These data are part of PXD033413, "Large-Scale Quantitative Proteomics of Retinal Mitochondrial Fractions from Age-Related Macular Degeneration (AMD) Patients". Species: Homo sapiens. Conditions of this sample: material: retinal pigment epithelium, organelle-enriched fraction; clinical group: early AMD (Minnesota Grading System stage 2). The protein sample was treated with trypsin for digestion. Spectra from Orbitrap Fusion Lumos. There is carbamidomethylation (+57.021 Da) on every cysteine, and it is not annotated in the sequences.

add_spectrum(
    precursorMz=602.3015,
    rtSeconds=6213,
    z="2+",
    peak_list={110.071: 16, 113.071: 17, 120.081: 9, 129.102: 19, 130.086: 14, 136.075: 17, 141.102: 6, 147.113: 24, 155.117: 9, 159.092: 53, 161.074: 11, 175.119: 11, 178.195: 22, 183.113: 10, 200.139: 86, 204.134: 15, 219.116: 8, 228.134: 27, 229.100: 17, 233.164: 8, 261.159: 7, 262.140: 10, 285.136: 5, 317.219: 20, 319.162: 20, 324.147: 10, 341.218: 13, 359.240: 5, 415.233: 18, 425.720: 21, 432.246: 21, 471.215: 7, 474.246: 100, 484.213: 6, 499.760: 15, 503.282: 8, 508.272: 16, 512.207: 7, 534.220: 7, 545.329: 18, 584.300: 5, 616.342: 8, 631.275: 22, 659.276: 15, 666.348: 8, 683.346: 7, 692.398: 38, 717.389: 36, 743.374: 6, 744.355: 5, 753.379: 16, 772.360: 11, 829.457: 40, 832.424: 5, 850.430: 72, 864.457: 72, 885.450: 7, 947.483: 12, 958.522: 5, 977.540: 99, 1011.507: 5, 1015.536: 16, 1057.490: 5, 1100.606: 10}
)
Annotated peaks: 110.07: Imm-H | 120.08: Imm-F | 129.10: y1-H2O | 130.09: y1-NH3 | 147.11: y1 | 159.09: Imm-W | 161.07: a2 | 262.14: y2 | 319.16: y3 | 415.23: y7^2 | 432.25: y4 | 471.22: internal WHF | 484.21: a4 | 499.76: y8-NH3^2 | 508.27: y8^2 | 512.21: b4 | 545.33: y5 | 584.30: internal WHFL | 659.28: b5 | 692.40: y6 | 772.36: b6 | 829.46: y7 | 885.45: b7 | 1015.54: y8 | 1057.49: b9
Ranking:
  GMWHFLLGDK (firm, 99%)
Mods: none
Chemical formula: C57H82N14O13S
Mass error: -1.8 ppm
Measured neutral mass: 1202.588 Da
Peptide ends: one end was not made by the enzyme